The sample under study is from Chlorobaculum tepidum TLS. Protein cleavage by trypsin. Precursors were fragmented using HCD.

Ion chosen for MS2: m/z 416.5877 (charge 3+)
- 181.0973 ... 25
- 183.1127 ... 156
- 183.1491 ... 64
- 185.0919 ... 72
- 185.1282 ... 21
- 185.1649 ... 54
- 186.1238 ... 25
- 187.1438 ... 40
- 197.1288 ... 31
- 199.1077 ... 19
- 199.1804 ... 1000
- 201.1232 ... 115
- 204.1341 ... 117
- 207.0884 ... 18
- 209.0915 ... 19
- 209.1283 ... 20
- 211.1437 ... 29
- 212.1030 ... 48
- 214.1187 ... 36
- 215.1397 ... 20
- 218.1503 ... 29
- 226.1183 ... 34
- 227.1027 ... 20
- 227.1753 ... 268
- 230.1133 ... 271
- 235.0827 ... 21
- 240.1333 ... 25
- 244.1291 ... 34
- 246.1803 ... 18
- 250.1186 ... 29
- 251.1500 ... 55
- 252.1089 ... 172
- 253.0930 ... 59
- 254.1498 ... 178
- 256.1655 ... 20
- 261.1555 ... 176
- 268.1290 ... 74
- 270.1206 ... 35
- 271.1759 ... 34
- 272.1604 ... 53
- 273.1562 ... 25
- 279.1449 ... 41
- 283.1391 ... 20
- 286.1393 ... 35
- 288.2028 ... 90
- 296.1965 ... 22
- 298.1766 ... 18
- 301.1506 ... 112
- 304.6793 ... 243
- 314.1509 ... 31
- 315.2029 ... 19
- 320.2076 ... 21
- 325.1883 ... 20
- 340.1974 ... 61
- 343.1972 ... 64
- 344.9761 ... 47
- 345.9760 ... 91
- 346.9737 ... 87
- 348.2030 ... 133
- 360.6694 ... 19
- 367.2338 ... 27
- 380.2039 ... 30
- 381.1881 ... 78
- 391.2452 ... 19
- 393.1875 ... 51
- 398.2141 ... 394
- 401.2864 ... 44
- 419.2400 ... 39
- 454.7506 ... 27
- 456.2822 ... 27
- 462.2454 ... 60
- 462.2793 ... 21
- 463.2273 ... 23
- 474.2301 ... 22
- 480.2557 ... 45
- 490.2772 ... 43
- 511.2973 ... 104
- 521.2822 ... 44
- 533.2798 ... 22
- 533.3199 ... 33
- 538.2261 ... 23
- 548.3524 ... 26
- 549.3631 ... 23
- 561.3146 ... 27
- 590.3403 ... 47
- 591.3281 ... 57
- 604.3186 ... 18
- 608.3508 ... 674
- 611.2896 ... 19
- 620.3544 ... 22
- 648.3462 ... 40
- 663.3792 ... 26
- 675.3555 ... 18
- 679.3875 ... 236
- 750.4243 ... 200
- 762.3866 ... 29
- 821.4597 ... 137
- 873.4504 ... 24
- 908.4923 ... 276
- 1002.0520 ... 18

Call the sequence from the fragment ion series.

For the precursor at m/z 416.5877 in charge state 3+, the neutral mass is 1246.741 Da.

Reading the y ions from the C-terminus, with water plus a proton (19.018) as the start:
y2 261.1555: +242.1377 = a mass that would fit E + L/I, or K + N
y3 398.2141: +137.0586 = H
y4 511.2973: +113.0832 = L/I
y5 608.3508: +97.0535 = P
y6 679.3875: +71.0367 = A
y7 750.4243: +71.0368 = A
y8 821.4597: +71.0354 = A
y9 908.4923: +87.0326 = S
What remains between the final y ion and the whole peptide (MH+)? 339.26 = residues left unassigned

Partial sequence: (339.26 Da)SAAAPLH(242.1377 Da). Any L could be I.

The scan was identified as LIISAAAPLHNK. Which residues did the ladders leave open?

The gap of 339.26 is LII, calculated 339.252.
The gap of 242.1377 is NK, calculated 242.138.
Peptide mass: 1246.740 Da (calculated).

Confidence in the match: near certain
Annotation: 183.11 [int IS-H2O]; 183.15 [int PL-CO]; 199.18 [a2]; 201.12 [int IS]; 211.14 [int PL]; 212.10 [int SAA-H2O]; 214.12 [int AAA]; 227.18 [b2]; 230.11 [int SAA]; 240.13 [int AAP]; 244.13 [y2-NH3]; 251.15 [int LH]; 252.11 [int HN]; 254.15 [int ISA-H2O]; 261.16 [y2]; 272.16 [int ISA]; 301.15 [int SAAA]; 304.68 [y5++]; 340.20 [y6++]; 343.20 [int ISAA]; 348.20 [int PLH]; 380.20 [y3-H2O]; 381.19 [y3-NH3]; 398.21 [y3]; 419.24 [int APLH]; 454.75 [y9++]; 462.25 [int PLHN]; 511.30 [y4]; 591.33 [y5-NH3]; 608.35 [y5]; 679.39 [y6]; 750.42 [y7]; 821.46 [y8]; 908.49 [y9]